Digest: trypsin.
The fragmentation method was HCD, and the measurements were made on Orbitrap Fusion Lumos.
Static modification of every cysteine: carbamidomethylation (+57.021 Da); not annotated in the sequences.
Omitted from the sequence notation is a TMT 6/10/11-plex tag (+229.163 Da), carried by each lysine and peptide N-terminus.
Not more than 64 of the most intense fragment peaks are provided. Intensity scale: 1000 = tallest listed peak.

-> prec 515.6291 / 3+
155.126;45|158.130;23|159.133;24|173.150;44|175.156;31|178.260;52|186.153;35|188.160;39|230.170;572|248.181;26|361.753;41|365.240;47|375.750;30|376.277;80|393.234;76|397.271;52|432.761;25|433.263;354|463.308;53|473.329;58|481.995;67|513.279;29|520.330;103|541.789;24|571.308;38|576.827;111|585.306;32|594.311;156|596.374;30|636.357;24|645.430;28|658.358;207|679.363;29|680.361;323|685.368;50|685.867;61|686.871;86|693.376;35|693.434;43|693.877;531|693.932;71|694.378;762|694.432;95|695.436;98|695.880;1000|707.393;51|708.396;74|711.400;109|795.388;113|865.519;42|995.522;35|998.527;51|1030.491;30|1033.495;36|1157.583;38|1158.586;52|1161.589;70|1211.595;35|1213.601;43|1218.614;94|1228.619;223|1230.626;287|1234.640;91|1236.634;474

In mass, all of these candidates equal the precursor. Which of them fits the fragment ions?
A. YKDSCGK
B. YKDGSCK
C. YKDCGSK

Answer: C
The matched b and y ions number 9 for A, 9 for B and 13 for C.

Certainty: almost certain, 99%
Marked peaks: 230.17 intact tag, 365.24 a1, 375.75 b2++, 376.28 y1, 393.23 b1, 433.26 b3++, 463.31 y2, 513.28 b4++, 520.33 y3, 541.79 b5++, 576.83 y6++, 585.31 b6++, 680.36 y4, 795.39 y5, 865.52 b3